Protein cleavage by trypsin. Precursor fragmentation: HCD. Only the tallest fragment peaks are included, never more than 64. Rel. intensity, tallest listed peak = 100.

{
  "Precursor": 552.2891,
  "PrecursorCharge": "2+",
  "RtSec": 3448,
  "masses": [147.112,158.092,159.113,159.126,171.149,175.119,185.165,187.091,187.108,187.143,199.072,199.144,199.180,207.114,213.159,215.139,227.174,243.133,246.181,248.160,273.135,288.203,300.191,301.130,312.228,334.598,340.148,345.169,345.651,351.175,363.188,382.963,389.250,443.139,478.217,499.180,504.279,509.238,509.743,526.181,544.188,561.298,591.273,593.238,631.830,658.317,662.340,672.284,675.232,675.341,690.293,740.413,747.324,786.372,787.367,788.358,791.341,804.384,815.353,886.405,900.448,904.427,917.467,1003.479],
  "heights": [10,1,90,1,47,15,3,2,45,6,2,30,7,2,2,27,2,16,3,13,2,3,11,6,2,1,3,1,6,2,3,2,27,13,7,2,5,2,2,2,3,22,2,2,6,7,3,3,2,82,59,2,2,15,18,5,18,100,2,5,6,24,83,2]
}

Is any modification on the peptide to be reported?
Modifications to report: none.

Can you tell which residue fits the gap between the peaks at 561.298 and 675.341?
The interval measures 114.043 and matches asparagine (N), residue mass 114.043.

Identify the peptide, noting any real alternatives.
SVIENGDTIR (99%)

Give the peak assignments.
y1	175.119
y2	288.203
y3	389.250
y4	504.279
y5	561.298
y6	675.341
y7	804.384
y8	917.467
b2	187.108
b3	300.191
y1-NH3	158.092
y6-NH3	658.317
y7-H2O	786.372
y8-NH3	900.448
a2	159.113
int VI-CO	185.165
int TI-CO	187.143
int VI	213.159
int TI	215.139
int IE	243.133

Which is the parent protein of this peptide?
site-specific DNA-methyltransferase (adenine-specific) (hsdM, Q6MH61, Bdellovibrio bacteriovorus), residues 259 to 268.